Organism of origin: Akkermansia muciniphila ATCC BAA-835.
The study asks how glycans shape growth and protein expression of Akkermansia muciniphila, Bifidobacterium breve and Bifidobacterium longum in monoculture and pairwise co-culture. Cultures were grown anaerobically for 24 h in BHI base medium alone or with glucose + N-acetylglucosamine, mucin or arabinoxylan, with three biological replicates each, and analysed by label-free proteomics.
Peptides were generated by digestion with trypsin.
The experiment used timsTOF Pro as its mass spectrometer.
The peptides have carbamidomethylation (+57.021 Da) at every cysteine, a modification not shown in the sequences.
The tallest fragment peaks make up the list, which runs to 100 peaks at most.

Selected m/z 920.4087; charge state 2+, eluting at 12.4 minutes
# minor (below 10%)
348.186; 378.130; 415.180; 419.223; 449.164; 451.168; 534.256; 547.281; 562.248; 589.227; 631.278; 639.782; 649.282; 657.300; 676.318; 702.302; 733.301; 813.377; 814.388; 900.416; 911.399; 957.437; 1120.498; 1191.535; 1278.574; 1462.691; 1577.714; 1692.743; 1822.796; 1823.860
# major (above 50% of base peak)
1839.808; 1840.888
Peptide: FDDALSAYGSHEGAASNK (99%)
Modified residues: none
Chemical formula: C78H114N22O30
Calculated mass: 1838.8071 Da
Taxon: Akkermansia muciniphila
Stretches of unproven order: G13-A14, S16-K18
Fragment annotation:
| m/z | ion |
|---|---|
| 348.186 | y3 |
| 378.130 | b3 |
| 415.180 | internal DDAL |
| 419.223 | y4 |
| 449.164 | b4 |
| 534.256 | a5 |
| 547.281 | y6 |
| 562.248 | b5 |
| 631.278 | b6-H2O |
| 639.782 | y13++ |
| 649.282 | b6 |
| 676.318 | y7 |
| 702.302 | b7-H2O |
| 813.377 | y8 |
| 900.416 | y9 |
| 911.399 | precursor-H2O++ |
| 957.437 | y10 |
| 1120.498 | y11 |
| 1191.535 | y12 |
| 1278.574 | y13 |
| 1462.691 | y15 |
| 1577.714 | y16 |
| 1692.743 | y17 |
| 1839.808 | precursor |